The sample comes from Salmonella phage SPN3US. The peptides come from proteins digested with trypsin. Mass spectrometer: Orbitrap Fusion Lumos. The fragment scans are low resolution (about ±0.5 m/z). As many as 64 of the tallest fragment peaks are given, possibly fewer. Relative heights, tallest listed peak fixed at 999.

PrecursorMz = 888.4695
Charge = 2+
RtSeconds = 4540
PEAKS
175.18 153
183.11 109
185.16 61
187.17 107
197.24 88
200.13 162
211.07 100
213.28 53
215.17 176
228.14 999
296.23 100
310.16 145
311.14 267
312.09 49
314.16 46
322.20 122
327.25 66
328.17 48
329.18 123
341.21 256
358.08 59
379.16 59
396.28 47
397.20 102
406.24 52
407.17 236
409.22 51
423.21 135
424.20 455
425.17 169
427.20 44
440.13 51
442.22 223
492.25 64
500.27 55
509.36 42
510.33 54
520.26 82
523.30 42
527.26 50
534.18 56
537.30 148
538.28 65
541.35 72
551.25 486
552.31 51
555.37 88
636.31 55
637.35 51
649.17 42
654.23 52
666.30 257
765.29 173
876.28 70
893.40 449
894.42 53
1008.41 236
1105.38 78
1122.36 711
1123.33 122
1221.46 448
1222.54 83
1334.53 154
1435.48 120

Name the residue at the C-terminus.
R = arginine.

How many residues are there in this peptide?
15 residues.

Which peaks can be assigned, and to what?
y1 +R (175.18) | y2 +F (322.20) | y3 +T (423.21) | y4 +Q (551.25) | y5 +D (666.30) | y6 +V (765.29) | y7 +Q (893.40) | y8 +D (1008.41) | y9 +N (1122.36) | y10 +V (1221.46) | y11 +L (1334.53) | b2 +LN (228.14) | b3 +L (341.21) | b4 +T (442.22) | b5 +L (555.37) | b6 +V (654.23) | y3-NH3 (406.24) | y4-NH3 (534.18) | y5-NH3 (649.17) | y7-NH3 (876.28) | y9-NH3 (1105.38) | b2-NH3 (211.07) | b4-H2O (424.20) | b5-H2O (537.30) | b6-H2O (636.31) | a2 (200.13) | a5 (527.26) | y4 M+1 (552.31) | y7 M+1 (894.42) | y9 M+1 (1123.33) | y10 M+1 (1222.54)

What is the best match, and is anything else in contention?
LNLTLVNDQVDQTFR [99%]

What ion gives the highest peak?
m/z: 228.14 | Ion: b2 | Description: the first 2 residues (LN), charge 1+

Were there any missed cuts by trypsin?
Zero.

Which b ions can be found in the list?
b2, b3, b4, b5 and b6.

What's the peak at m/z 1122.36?
m/z 1122.36 corresponds to y9, i.e. the last 9 residues (NDQVDQTFR), charge 1+.